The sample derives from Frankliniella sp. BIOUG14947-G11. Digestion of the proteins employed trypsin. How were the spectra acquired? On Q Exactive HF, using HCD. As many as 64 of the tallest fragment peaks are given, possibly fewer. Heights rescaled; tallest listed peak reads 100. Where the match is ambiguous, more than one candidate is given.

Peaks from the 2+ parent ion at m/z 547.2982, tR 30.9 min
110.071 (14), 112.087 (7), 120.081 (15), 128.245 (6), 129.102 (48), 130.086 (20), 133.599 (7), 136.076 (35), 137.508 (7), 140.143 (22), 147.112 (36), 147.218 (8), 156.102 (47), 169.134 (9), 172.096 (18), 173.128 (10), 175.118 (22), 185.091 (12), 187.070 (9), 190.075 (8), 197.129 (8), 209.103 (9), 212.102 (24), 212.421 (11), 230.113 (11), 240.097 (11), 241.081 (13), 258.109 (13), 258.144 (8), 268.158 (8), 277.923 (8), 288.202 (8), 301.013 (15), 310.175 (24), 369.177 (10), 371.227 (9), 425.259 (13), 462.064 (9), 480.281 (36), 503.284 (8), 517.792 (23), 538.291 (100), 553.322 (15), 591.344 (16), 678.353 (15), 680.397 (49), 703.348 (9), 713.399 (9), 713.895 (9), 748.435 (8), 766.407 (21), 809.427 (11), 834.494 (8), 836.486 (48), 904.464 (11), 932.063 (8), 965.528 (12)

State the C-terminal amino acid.
Lysine, written K.

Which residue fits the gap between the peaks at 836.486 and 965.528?
The gap is 129.042, which matches glutamate (E), residue mass 129.043.

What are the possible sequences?
QEGVK(lac)GLYK [90%]

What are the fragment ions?
ion	m/z
parent-H2O^2+	538.291
y5	680.397
y7	836.486
y1-H2O	129.102
y4	480.281
y1	147.112
immonium Y	136.076
y2	310.175
b7-H2O	766.407
y1-NH3	130.086
b2	258.109
b2-NH3	241.081
y8	965.528
b2-H2O	240.097
a2	230.113
internal EG	187.070
internal K(lac)GL	371.227
internal K(lac)G	258.144

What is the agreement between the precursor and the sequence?
Theoretical m/z = 547.2980, thus error = +0.3 ppm.

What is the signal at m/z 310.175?
m/z 310.175 is assigned as y2, that is, the last 2 residues (YK), charge 1+.

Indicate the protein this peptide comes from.
Congested-like trachea protein (LOC113205992, A0A6J1SGC9, Frankliniella occidentalis), residues 70 to 78.